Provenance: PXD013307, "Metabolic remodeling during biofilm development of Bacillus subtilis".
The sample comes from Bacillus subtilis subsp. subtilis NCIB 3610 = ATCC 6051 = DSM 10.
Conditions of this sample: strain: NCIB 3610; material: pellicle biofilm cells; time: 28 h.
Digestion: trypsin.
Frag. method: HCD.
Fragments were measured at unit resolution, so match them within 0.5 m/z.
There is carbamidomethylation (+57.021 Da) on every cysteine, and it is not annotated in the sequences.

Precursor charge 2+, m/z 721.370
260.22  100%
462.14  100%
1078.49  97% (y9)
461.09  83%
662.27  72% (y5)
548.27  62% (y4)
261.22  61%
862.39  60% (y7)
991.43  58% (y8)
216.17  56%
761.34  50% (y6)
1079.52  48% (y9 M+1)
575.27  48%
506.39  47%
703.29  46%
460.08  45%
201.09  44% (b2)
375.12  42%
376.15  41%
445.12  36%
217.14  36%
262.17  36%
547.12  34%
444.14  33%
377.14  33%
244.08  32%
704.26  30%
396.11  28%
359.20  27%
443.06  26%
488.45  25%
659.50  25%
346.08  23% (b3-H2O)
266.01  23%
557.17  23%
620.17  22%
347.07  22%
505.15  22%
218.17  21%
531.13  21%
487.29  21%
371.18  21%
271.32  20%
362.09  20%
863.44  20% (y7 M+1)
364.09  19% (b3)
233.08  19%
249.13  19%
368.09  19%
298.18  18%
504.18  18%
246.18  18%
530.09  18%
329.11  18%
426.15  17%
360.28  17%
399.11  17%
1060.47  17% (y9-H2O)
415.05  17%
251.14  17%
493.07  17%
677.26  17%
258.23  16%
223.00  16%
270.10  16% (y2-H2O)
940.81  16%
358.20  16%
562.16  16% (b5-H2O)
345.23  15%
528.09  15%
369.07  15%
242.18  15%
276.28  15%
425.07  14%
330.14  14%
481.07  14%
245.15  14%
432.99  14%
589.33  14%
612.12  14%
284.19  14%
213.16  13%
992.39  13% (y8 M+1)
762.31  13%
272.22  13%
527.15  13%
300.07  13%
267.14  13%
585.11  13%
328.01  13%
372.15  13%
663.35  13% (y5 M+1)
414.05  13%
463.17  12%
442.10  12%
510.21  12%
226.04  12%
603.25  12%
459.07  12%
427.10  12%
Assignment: SLYSETVNPYIR (99%)
Modifications: none
Molecular formula: C65H100N16O21
Organism: Bacillus subtilis